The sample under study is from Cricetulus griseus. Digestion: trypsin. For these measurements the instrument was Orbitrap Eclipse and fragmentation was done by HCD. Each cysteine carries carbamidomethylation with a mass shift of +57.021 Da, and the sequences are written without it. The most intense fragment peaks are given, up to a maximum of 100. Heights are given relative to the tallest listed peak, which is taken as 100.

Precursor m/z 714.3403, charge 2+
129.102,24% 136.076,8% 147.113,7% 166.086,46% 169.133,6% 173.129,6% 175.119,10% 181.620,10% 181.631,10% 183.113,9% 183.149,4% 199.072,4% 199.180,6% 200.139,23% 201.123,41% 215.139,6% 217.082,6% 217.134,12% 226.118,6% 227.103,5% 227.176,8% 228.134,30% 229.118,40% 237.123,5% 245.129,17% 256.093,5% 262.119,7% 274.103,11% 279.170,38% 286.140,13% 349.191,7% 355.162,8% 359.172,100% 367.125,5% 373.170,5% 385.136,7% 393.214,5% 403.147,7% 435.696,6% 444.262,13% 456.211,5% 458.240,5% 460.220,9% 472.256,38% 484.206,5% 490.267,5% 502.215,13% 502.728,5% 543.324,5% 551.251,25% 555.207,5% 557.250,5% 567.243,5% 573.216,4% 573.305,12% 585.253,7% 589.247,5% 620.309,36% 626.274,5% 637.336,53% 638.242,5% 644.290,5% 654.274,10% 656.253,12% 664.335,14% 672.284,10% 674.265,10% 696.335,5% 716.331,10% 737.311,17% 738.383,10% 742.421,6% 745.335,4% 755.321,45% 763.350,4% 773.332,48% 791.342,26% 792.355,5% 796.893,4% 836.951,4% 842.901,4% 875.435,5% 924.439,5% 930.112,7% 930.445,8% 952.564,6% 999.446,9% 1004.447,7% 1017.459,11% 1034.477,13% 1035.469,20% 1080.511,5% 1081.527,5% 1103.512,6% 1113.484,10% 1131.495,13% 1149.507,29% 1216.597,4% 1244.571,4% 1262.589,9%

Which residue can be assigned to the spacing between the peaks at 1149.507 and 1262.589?
The residue mass of leucine or isoleucine (L/I) is 113.084, which matches the gap of 113.082.

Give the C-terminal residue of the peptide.
Residue: phenylalanine (F).

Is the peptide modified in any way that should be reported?
No, none to report.

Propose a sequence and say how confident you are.
VEGSESTTPFNLF
Chance of being right: 99%

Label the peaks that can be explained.
* 166.086 = y1
* 201.123 = a2
* 229.118 = b2
* 256.093 = internal EGS-H2O
* 274.103 = internal EGS
* 279.170 = y2
* 286.140 = b3
* 355.162 = b4-H2O
* 359.172 = internal PFN
* 373.170 = b4
* 393.214 = y3
* 403.147 = internal EGSE
* 460.220 = internal TPFN
* 472.256 = internal PFNL
* 484.206 = b5-H2O
* 502.215 = b5
* 589.247 = b6
* 620.309 = y5-NH3
* 637.336 = y5
* 672.284 = b7-H2O
* 738.383 = y6
* 763.350 = a8
* 773.332 = b8-H2O
* 791.342 = b8
* 1017.459 = b10-H2O
* 1035.469 = b10
* 1131.495 = b11-H2O
* 1149.507 = b11
* 1244.571 = b12-H2O
* 1262.589 = b12

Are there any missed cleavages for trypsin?
No.

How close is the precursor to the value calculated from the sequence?
m/z calculated: 714.3381. Resulting error: +3.1 ppm.

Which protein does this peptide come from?
Nucleolin (Ncl, A0A8C2QPD9), residues 300 to 312; it is shared, with other genes numbering 5.

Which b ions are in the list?
b2, b3, b4, b5, b6, b8, b10, b11 and b12.